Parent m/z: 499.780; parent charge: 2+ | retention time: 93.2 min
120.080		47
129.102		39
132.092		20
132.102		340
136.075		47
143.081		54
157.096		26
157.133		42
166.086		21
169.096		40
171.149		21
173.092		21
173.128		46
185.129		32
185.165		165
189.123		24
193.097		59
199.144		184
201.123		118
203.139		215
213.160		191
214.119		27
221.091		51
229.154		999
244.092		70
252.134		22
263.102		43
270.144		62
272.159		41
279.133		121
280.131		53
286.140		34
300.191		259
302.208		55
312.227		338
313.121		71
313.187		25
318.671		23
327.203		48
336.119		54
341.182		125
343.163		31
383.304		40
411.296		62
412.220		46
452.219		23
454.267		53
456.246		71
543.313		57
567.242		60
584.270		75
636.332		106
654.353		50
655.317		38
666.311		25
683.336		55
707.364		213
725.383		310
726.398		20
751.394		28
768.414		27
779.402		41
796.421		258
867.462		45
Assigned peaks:
132.102	y(1)
203.139	y(2)
543.313	y(6)
213.160	b(2)
327.203	b(3)
456.246	b(4)
725.383	b(7)
796.421	b(8)
867.462	b(9)
185.129	y(2)-H2O
636.332	b(6)-H2O
185.165	a(2)
214.119	internal AAA
252.134	internal PTA-H2O
270.144	internal PTA
341.182	internal PTAA
343.163	internal VNE
412.220	internal PTAAA
Suggested sequence: IVNEPTAAAL [99%]
Mods: none | Elemental formula: C44H75N11O15 | Matched intensity: 36% | Bonds covered: 6 of 9 | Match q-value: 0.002 | Precursor neutral mass: 997.545 Da | Cleavage: one end was not made by the enzyme

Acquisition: Biological source: Schaalia odontolytica. Sample details: material: cell wall; medium: brain heart infusion (BHI) broth; time: 24 h growth; extract: mutanolysin-released cell wall proteins. Peptides were generated by digestion with trypsin. Instrument | Orbitrap Fusion.